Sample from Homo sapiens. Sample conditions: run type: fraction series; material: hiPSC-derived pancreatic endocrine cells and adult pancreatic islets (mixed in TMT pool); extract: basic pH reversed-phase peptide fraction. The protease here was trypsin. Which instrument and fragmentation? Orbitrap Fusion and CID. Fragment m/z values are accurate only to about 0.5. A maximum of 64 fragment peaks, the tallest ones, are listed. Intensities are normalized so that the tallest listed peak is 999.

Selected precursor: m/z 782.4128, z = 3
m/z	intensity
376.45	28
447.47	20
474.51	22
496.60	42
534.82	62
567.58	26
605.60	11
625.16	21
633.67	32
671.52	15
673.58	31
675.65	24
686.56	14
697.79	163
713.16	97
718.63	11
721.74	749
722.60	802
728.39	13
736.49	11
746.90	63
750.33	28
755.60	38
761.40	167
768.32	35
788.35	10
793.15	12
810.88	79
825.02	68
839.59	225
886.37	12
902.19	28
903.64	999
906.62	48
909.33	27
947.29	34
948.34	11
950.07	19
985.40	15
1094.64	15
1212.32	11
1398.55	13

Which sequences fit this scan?
  [TMT6plex]-NM[Oxidation]AILDPPDADHLYSAK[TMT6plex] (0.99)

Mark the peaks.
y1 = 376.45, y8++ = 567.58, y9++ = 625.16, b10-H2O++ = 633.67, y10++ = 673.58, b4 = 675.65, y4 = 697.79, y11-H2O++ = 713.16, y11++ = 721.74, y5 = 810.88, b13++ = 825.02, b6 = 903.64, b14++ = 906.62

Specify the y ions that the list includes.
y1, y4, y5, y8, y9, y10 and y11.

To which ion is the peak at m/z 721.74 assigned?
Assignment for m/z 721.74: y11++, i.e. the last 11 residues (PPDADHLYSAK), charge 2+.

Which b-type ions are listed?
b4, b6, b13 and b14.